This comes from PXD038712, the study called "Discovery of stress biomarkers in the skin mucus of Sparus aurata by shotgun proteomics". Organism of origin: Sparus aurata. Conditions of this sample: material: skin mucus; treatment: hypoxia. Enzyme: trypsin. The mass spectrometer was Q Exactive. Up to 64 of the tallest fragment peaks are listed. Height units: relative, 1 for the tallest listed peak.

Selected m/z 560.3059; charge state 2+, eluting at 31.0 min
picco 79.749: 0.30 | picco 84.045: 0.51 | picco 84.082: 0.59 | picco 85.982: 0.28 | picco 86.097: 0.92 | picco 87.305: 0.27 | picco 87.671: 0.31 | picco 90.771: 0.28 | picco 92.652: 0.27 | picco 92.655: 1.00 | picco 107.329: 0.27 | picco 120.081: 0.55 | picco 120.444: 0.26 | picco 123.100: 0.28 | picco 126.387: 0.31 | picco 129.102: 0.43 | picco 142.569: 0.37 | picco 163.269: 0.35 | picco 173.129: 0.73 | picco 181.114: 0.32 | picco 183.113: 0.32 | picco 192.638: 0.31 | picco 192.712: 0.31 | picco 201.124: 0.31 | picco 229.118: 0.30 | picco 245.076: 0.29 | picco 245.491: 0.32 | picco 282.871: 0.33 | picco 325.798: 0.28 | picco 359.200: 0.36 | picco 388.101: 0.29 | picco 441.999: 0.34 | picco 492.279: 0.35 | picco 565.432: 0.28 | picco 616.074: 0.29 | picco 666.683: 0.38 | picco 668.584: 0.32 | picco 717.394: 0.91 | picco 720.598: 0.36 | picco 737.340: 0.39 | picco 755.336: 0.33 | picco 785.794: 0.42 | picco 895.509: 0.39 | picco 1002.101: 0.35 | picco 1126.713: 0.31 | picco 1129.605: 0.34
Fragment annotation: y4 (492.279) | y6 (717.394) | y6^2+ (359.200) | b2 (201.124) | y1-H2O (129.102) | b2-H2O (183.113) | a2 (173.129) | Imm-Q-NH3 (84.045) | Imm-K-NH3 (84.082) | Imm-F (120.081)
Proposed sequence: VTTTPQTFPK, 90%
Calculated monoisotopic mass: 1118.5972 Da
Share of listed intensity explained: 28%
Bond coverage: 3 of 9
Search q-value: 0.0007
Species: Sparus aurata
Observed mass: 1118.597 Da
Order taken from the database: V1-T2, P5-Q6, T7-K10